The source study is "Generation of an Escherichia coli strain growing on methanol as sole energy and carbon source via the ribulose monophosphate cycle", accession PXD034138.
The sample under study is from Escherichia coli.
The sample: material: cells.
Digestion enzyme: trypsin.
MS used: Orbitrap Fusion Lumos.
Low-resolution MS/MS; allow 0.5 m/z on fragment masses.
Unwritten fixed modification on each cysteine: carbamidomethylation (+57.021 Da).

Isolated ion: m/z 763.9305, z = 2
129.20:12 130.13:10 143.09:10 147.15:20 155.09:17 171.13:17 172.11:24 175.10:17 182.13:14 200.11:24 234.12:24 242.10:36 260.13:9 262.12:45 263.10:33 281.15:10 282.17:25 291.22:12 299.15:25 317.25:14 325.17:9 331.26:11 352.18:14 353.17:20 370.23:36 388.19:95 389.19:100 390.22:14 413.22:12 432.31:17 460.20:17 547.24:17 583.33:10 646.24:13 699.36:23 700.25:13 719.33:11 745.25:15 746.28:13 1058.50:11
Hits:
1) QAVAVANKVVN[Deamidated]DGIK [very high, 98%]
Monoisotopic mass: 1525.8464 Da; Error: +0.0 ppm; Explained intensity: 39%; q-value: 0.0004; Measured neutral mass: 1525.846 Da; Order not shown by the fragments: Q1-A2, A6-V9
Fragment annotation: y1-H2O = 129.20 | y1 = 147.15 | a2 = 172.11 | b2-H2O = 182.13 | b2 = 200.11 | y2-H2O = 242.10 | y2 = 260.13 | b3-H2O = 281.15 | b3-NH3 = 282.17 | b3 = 299.15 | y3 = 317.25 | b4-H2O = 352.18 | b4-NH3 = 353.17 | b4 = 370.23 | y4 = 432.31 | y5 = 547.24 | y6 = 646.24 | y10 = 1058.50